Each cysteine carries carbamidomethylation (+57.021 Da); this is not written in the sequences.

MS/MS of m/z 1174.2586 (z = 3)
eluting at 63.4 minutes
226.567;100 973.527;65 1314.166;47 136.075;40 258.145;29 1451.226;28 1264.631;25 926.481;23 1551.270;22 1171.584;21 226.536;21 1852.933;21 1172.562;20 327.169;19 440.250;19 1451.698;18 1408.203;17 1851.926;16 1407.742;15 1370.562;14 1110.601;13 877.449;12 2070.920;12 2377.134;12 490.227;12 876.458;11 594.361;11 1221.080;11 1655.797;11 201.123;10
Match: SGLYSLSSVVSVTSSSQPVTCNVAHPATNTKVDK [0.60] / another sequence or form [0.40]
Measured neutral mass: 3519.754 Da
Matched peaks:
| m/z | ion |
|---|---|
| 973.527 | y9 |
| 1314.166 | y25^2 |
| 136.075 | imm Y |
| 258.145 | b3 |
| 1264.631 | y24^2 |
| 926.481 | y17^2 |
| 1171.584 | y22^2 |
| 1852.933 | y17+i |
| 1851.926 | y17 |
| 1110.601 | y10 |
| 490.227 | b5-H2O |
| 876.458 | b9-H2O |
| 1655.797 | y15 |
| 201.123 | internal SL |

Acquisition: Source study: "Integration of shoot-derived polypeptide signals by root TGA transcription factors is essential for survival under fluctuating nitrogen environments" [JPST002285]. The sample material stems from Arabidopsis thaliana. enzyme=trypsin. Mass spectrometer: Orbitrap Exploris 480. Fragmentation method: HCD.